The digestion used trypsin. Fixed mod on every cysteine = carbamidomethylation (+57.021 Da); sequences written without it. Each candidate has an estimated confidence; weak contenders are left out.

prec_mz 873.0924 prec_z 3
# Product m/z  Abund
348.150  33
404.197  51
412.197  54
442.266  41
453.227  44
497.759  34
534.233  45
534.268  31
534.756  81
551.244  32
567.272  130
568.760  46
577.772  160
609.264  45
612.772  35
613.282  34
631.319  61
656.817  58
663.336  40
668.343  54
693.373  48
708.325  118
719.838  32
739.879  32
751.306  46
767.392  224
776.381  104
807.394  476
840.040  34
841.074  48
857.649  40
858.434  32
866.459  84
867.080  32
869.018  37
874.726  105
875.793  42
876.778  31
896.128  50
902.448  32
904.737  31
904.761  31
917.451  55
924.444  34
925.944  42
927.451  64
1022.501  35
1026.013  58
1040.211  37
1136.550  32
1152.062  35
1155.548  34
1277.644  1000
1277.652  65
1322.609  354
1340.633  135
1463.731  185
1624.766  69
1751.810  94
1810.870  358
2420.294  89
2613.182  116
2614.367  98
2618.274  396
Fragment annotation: 404.197 b8++ | 412.197 int. PWQ | 497.759 y8++ | 534.233 int. PYSW | 534.268 b10++ | 567.272 y4 | 577.772 b11++ | 663.336 y5-NH3 | 708.325 b7 | 767.392 y6 | 807.394 b8 | 866.459 y7 | 867.080 parent-H2O+++ | 917.451 b16-NH3++ | 925.944 b16++ | 1026.013 b18++ | 1136.550 b11-H2O | 1277.652 y10 | 1322.609 b12-H2O | 1340.633 b12 | 1463.731 y11 | 1751.810 b15 | 1810.870 y14
Rank 1: VVHGEDAVPYSWPWQVSLQYEK - good, 90%
Modifications: none; Molecular formula: C123H173N29O35; Monoisotopic mass: 2616.2649 Da; Error: -3.6 ppm; Matched intensity: 46%; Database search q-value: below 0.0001; Protein: Chymotrypsin-like elastase family member 3A (CELA3A, P09093); Species: Homo sapiens